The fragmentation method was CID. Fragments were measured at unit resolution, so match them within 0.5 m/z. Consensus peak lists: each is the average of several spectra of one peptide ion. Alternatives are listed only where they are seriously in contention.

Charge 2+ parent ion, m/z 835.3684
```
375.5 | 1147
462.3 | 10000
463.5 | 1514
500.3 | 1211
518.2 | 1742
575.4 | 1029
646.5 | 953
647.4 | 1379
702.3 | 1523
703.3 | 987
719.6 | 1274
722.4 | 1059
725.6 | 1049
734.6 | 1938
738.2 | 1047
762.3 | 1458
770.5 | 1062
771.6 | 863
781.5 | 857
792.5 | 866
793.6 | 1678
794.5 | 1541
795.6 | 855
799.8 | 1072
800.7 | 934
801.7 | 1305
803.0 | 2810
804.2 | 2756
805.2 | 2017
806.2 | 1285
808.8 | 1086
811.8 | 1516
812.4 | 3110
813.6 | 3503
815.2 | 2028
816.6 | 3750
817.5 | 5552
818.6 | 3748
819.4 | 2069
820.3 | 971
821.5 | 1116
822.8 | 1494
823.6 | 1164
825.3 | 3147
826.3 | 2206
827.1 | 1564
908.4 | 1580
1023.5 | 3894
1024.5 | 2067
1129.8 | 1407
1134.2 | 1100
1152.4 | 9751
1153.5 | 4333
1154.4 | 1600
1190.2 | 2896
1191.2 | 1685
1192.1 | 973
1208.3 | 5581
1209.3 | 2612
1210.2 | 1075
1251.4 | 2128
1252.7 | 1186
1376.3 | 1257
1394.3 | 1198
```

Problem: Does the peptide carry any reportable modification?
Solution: Reportable modification: yes; oxidation on M9.

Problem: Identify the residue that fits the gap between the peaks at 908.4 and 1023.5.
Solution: Peak-to-peak difference 115.1; matches aspartate (D), residue mass 115.0.

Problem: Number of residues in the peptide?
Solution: It has 15 residues.

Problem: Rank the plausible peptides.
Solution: AMDTVEDDM(+15.99)AISVEK (99%)

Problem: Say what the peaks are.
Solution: y4 = 462.3 | b5-H2O = 500.3 | b5 = 518.2 | y5 = 575.4 | y6 = 646.5 | b6 = 647.4 | y13^2 = 734.6 | b7 = 762.3 | y7 = 793.6 | y8 = 908.4 | y9 = 1023.5 | y10 = 1152.4 | y10+i = 1153.5 | b11 = 1208.3 | b11+i = 1209.3 | y11 = 1251.4